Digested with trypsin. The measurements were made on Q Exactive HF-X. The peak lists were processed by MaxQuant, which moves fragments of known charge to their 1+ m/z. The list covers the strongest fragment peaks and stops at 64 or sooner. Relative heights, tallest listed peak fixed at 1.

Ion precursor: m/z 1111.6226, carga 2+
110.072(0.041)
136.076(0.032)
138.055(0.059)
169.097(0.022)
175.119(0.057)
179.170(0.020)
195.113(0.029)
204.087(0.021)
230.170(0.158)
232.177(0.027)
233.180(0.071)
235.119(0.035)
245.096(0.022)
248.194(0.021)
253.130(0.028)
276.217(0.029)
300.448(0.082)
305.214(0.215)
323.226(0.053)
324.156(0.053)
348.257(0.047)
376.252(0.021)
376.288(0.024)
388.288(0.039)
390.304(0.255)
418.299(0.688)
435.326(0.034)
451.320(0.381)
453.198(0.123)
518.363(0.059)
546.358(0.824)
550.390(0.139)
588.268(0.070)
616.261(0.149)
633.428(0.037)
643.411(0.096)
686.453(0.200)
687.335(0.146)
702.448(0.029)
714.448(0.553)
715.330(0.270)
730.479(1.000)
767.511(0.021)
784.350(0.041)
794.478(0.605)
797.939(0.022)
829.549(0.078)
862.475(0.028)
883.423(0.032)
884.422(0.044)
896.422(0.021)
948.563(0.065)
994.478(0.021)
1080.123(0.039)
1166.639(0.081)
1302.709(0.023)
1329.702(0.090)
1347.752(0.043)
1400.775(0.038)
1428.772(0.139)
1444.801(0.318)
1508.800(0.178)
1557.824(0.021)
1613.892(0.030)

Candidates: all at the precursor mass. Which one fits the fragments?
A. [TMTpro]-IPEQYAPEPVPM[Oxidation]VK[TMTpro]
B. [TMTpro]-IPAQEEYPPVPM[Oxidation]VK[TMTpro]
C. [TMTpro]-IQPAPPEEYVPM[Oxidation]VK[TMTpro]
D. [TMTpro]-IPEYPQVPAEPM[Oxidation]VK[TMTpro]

The answer is C.

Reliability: 99%
Fragment annotation: 451.320 y1, 550.390 y2, 794.478 y4, 1508.800 y10, 418.299 b1, 546.358 b2, 643.411 b3, 714.448 b4, 1166.639 b8, 1329.702 b9, 1428.772 b10, 633.428 y3-CH4SO, 730.479 y4-CH4SO, 829.549 y5-CH4SO, 1347.752 y9-CH4SO, 1444.801 y10-CH4SO, 390.304 a1, 518.363 a2, 686.453 a4, 1400.775 a10, 169.097 internal PA, 195.113 internal PP, 245.096 internal PM[Oxidation], 324.156 internal PPE, 453.198 internal PPEE, 616.261 internal PPEEY, 715.330 internal PPEEYV, 136.076 Imm-Y, 305.214 intact tag